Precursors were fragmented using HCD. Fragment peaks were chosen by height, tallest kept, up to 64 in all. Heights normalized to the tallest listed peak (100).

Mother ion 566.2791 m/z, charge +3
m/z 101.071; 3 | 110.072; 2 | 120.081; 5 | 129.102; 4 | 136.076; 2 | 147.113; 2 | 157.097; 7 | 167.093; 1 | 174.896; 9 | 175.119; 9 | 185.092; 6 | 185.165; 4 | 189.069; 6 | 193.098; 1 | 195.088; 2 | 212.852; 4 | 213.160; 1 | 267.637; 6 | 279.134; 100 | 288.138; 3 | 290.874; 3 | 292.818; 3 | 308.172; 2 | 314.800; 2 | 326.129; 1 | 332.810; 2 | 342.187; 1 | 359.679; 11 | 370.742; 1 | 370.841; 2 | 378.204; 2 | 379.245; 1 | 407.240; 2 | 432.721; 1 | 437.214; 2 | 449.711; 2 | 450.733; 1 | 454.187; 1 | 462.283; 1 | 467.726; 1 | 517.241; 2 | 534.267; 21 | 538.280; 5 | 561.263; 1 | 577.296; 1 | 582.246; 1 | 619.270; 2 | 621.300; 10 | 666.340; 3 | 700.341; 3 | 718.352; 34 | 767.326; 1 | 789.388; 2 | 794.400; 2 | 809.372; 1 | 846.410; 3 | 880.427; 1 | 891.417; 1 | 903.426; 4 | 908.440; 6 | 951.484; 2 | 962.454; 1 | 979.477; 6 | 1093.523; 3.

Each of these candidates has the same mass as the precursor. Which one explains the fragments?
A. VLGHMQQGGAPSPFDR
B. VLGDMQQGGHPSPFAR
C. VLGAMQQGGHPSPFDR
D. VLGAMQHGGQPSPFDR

Option A.

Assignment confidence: confident
Peaks accounted for: 101.071 -> immonium Q; 110.072 -> immonium H; 120.081 -> immonium F; 157.097 -> internal PS-CO; 167.093 -> internal GH-CO; 175.119 -> y1; 185.092 -> internal PS; 185.165 -> a2; 195.088 -> internal GH; 213.160 -> b2; 267.637 -> y4^2; 308.172 -> internal LGH; 326.129 -> internal GHM; 359.679 -> y6^2; 379.245 -> a4; 407.240 -> b4; 437.214 -> y3; 454.187 -> internal GHMQ; 517.241 -> y4-NH3; 534.267 -> y4; 538.280 -> b5; 621.300 -> y5; 666.340 -> b6; 700.341 -> y6-H2O; 718.352 -> y6; 789.388 -> y7; 794.400 -> b7; 846.410 -> y8; 891.417 -> b9-NH3; 903.426 -> y9; 908.440 -> b9; 951.484 -> a10; 962.454 -> b10-NH3; 979.477 -> b10